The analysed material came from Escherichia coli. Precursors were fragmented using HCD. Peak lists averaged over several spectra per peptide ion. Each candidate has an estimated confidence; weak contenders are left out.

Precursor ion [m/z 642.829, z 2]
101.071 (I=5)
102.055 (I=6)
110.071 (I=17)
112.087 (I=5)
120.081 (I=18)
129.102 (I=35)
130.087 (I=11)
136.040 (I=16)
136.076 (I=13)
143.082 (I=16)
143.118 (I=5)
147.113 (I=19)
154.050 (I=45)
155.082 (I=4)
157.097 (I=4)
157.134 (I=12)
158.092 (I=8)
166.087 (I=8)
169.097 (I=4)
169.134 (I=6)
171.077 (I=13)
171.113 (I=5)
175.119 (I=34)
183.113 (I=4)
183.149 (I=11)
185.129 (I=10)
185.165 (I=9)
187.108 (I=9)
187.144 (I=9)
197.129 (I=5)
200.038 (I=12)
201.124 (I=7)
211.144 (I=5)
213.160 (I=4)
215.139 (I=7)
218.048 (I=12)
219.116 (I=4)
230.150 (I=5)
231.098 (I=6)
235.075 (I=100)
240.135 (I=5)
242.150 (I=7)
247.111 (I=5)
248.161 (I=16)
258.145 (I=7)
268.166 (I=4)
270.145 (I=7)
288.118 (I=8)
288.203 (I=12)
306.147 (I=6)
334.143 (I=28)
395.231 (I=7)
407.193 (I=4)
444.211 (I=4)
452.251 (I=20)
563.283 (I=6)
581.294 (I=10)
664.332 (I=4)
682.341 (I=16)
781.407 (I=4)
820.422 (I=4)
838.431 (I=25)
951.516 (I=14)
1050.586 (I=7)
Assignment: SM(ox)VIGVTEGFTK
Probability correct: 99%
Modifications: oxidation on M2
Formula: C56H93N13O19S
Theoretical neutral mass: 1283.6431 Da
Source protein: Large ribosomal subunit protein uL6 (rplF, P0AG55)
Protein's organism: Escherichia coli
Ions assigned:
  147.113 y(1)
  248.161 y(2)
  395.231 y(3)
  452.251 y(4)
  581.294 y(5)
  682.341 y(6)
  781.407 y(7)
  838.431 y(8)
  951.516 y(9)
  1050.586 y(10)
  235.075 b(2)
  334.143 b(3)
  129.102 y(1)-H2O
  130.087 y(1)-NH3
  230.150 y(2)-H2O
  563.283 y(5)-H2O
  664.332 y(6)-H2O
  820.422 y(8)-H2O
  171.077 b(2)-CH4SO
  270.145 b(3)-CH4SO
  306.147 a(3)
  143.118 int(IG-CO)
  157.097 int(GV)
  171.113 int(IG)
  183.113 int(VT-H2O)
  185.165 int(VI-CO)
  201.124 int(VT)
  213.160 int(VI)
  219.116 int(M(ox)V-CO)
  231.098 int(TE)
  240.135 int(GVT-H2O)
  247.111 int(M(ox)V)
  258.145 int(GVT)
  288.118 int(TEG)
  102.055 E immonium
  120.081 F immonium